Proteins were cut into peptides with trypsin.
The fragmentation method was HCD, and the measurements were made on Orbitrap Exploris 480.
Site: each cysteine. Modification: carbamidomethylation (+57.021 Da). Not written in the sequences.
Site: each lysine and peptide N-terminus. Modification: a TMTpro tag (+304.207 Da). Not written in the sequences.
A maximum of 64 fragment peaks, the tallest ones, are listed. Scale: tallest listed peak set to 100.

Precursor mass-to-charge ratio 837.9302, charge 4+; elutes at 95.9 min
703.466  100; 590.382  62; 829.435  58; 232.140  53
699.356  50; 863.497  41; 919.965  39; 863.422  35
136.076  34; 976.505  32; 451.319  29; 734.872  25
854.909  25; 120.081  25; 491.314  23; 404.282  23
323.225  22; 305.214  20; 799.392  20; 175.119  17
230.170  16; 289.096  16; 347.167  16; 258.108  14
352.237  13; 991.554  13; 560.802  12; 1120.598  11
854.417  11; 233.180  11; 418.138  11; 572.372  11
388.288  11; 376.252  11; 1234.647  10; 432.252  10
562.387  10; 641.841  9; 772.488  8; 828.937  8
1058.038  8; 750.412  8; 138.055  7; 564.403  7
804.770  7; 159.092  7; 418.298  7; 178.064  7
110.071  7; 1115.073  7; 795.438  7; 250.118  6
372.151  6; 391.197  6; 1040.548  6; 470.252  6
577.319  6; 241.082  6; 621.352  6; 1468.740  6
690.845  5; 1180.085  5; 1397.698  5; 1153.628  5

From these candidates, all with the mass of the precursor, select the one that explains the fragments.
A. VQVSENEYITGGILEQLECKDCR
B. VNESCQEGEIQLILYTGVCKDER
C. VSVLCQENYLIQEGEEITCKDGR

C
Matched b and y ions by option: 4 for A, 3 for B and 24 for C.

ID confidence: confident
Assignments: 136.076 (imm(Y)) | 175.119 (y1) | 232.140 (y2) | 258.108 (int(QE)) | 289.096 (int(CQ)) | 305.214 (whole tag) | 347.167 (y3) | 372.151 (int(QEN)) | 391.197 (int(NYL)) | 404.282 (b1) | 418.138 (int(CQE)) | 470.252 (y5 2+) | 491.314 (b2) | 562.387 (a3) | 572.372 (b3-H2O) | 577.319 (y7 2+) | 590.382 (b3) | 641.841 (y8 2+) | 703.466 (b4) | 734.872 (y10 2+) | 799.392 (y11 2+) | 854.417 (y12-H2O 2+) | 854.909 (y12-NH3 2+) | 863.422 (y12 2+) | 863.497 (b5) | 919.965 (y13 2+) | 976.505 (y14 2+) | 991.554 (b6) | 1040.548 (y6) | 1058.038 (y15 2+) | 1120.598 (b7) | 1153.628 (y7) | 1234.647 (b8) | 1397.698 (b9) | 1468.740 (y10)